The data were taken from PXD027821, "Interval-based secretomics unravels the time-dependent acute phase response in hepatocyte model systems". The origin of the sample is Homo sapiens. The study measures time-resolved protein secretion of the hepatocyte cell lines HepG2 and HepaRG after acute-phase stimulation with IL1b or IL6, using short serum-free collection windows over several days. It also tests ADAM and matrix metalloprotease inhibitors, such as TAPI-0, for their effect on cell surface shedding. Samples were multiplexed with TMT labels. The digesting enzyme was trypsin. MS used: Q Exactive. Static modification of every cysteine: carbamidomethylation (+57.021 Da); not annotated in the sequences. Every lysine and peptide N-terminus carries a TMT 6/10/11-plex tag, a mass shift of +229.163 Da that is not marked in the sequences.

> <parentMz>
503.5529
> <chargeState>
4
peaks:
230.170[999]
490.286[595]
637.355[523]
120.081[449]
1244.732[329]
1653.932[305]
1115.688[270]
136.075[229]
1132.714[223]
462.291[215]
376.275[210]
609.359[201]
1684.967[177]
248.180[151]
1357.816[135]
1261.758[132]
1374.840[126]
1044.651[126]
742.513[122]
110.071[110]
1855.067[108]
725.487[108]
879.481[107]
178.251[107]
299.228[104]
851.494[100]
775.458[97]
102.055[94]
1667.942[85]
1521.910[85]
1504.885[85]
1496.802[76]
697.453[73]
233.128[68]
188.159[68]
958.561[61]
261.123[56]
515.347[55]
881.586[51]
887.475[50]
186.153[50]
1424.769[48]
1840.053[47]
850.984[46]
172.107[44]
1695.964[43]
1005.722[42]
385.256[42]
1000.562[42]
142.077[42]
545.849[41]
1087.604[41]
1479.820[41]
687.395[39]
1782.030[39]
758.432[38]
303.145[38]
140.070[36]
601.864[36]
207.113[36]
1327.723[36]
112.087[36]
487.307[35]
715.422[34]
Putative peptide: PYFLEAYRPIRK [99%]
Chemical formula: C91[13C]8H153N21[15N]2O21 | Matched intensity: 72% | Cleavages seen: 8 of 11 | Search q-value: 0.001 | Observed mass: 2010.182 Da
Ions assigned: 376.275 y1 | 742.513 y4 | 1132.714 y7 | 1261.758 y8 | 1374.840 y9 | 1521.910 y10 | 1684.967 y11 | 490.286 b2 | 637.355 b3 | 879.481 b5 | 1479.820 b10 | 515.347 y2-NH3 | 725.487 y4-NH3 | 881.586 y5-NH3 | 1044.651 y6-NH3 | 1115.688 y7-NH3 | 1244.732 y8-NH3 | 1357.816 y9-NH3 | 1504.885 y10-NH3 | 1667.942 y11-NH3 | 299.228 a1 | 462.291 a2 | 609.359 a3 | 102.055 Imm-E | 112.087 Imm-R-NH3 | 120.081 Imm-F | 136.075 Imm-Y | 230.170 intact tag